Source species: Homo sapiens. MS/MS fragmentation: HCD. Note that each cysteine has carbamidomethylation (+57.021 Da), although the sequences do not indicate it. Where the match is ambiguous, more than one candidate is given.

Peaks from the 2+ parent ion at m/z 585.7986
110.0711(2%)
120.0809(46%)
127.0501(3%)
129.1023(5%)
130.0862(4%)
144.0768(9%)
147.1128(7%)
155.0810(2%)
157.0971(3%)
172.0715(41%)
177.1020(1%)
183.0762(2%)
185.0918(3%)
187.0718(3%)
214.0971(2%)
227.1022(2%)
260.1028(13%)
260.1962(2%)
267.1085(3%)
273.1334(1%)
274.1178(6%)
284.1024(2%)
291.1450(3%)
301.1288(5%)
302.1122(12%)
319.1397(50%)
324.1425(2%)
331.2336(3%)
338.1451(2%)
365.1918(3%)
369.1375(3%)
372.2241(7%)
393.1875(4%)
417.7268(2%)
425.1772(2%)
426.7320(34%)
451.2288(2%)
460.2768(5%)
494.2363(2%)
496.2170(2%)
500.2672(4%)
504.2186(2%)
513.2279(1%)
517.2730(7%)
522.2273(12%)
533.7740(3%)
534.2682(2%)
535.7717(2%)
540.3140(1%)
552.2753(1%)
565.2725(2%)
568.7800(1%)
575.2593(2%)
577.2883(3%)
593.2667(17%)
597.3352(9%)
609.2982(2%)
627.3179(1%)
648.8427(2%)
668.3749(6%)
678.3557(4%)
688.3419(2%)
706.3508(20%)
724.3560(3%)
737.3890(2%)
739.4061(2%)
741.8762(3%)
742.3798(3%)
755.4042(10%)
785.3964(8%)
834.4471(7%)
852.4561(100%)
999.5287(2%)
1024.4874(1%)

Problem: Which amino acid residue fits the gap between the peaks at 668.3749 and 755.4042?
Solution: The residue mass of serine (S) is 87.0320, which matches the gap of 87.0293.

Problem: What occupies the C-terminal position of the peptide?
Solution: It is lysine (K).

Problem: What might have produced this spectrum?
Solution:
* NGFPSAHEALK (prob. 99%)

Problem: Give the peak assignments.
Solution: {"Imm-H": 110.0711, "Imm-F": 120.0809, "y1-H2O": 129.1023, "y1-NH3": 130.0862, "a2": 144.0768, "y1": 147.1128, "PS-CO internal": 157.0971, "b2": 172.0715, "PS internal": 185.0918, "y2": 260.1962, "HE internal": 267.1085, "a3": 291.1450, "b3-H2O": 301.1288, "b3-NH3": 302.1122, "b3": 319.1397, "y3": 331.2336, "AHE internal": 338.1451, "PSAH internal": 393.1875, "y8-H2O(2+)": 417.7268, "SAHE internal": 425.1772, "y8(2+)": 426.7320, "HEAL internal": 451.2288, "y4": 460.2768, "y9(2+)": 500.2672, "PSAHE internal": 522.2273, "parent-NH3(2+)": 577.2883, "PSAHEA internal": 593.2667, "y5": 597.3352, "y6": 668.3749, "y7-H2O": 737.3890, "y7": 755.4042, "y8-H2O": 834.4471, "y8": 852.4561, "y9": 999.5287, "b10": 1024.4874}

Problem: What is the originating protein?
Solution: Proline and serine-rich protein 2 (PROSER2, Q86WR7), residues 343 to 353.

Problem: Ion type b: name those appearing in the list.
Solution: b2, b3 and b10.